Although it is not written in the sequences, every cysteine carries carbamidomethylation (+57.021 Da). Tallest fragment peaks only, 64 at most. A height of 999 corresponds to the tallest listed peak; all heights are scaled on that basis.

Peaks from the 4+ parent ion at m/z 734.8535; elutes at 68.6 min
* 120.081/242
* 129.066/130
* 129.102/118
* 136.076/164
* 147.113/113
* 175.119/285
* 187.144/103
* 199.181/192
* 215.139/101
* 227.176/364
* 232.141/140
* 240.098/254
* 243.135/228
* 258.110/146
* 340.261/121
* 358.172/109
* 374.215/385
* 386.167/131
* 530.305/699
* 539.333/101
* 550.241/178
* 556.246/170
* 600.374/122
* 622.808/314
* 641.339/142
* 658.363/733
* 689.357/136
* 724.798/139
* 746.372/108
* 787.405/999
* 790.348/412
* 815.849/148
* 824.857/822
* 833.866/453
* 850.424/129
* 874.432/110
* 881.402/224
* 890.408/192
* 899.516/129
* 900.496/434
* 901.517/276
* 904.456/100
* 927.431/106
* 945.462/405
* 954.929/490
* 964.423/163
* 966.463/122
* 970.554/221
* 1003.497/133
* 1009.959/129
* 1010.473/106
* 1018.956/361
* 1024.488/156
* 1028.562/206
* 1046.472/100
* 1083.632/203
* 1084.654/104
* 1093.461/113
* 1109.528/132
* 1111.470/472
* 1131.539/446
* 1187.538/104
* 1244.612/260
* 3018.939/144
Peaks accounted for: 787.405 is y7, 824.857 is b14-H2O++, 658.363 is y6, 530.305 is y5, 954.929 is b16++, 1111.470 is b9, 833.866 is b14++, 900.496 is y8, 790.348 is b13++, 374.215 is y3, 1018.956 is b17++, 175.119 is y1, 240.098 is internal EQ-H2O, 120.081 is immonium F, 243.135 is internal IE, 881.402 is b15-H2O++, 1028.562 is y9, 890.408 is b15++, 556.246 is b9++, 258.110 is internal EQ, 641.339 is y6-NH3, 724.798 is b12-H2O++, 1009.959 is b17-H2O++, 1093.461 is b9-H2O, 215.139 is internal IE-CO, 904.456 is y16-H2O++
Peptide: ECIEHHSAFPEELSLEQIEQGVAQR - fairly high
Mass error: +2.7 ppm
Intensity explained: 58%
Bond coverage: 11 of 24
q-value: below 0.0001
Precursor neutral mass: 2935.385 Da
Order not shown by the fragments: E1-F9, P10-L13, G21-V22, A23-Q24

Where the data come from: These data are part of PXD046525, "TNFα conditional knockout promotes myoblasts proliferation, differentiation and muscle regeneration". The material is from Mus musculus. Conditions of this sample: material: primary myoblasts; genotype: floxed control (Tnf flox); time: 2 days differentiation; extract: nuclear protein fraction. Protease used: trypsin. The mass spectrometer used was Orbitrap Exploris 480, with HCD as the fragmentation method.